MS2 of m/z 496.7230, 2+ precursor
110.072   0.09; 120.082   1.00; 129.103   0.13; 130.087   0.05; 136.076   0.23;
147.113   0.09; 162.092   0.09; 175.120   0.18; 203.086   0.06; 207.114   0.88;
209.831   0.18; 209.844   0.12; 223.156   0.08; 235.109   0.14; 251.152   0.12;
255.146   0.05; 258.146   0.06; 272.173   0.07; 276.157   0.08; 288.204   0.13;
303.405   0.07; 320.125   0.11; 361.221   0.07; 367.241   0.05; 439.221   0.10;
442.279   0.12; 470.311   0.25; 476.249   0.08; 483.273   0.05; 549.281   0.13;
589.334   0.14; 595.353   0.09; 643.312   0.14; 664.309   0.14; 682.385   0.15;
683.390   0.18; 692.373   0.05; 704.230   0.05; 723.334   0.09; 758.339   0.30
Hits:
1) SFDGFYEK 0.99
Modified residues: none; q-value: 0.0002; Neutral mass: 991.431 Da; Stretches of unproven order: S1-F2, G4-F5
Fragment assignments: 147.113 [y1], 276.157 [y2], 439.221 [y3], 643.312 [y5], 758.339 [y6], 235.109 [b2], 129.103 [y1-H2O], 130.087 [y1-NH3], 258.146 [y2-H2O], 207.114 [a2], 320.125 [int(FDG)], 120.082 [F immonium], 136.076 [Y immonium]

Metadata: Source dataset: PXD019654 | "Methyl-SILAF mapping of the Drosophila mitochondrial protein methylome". In terms of species, the sample is from Drosophila melanogaster. Digestion of the proteins employed trypsin. Ions fragmented via HCD.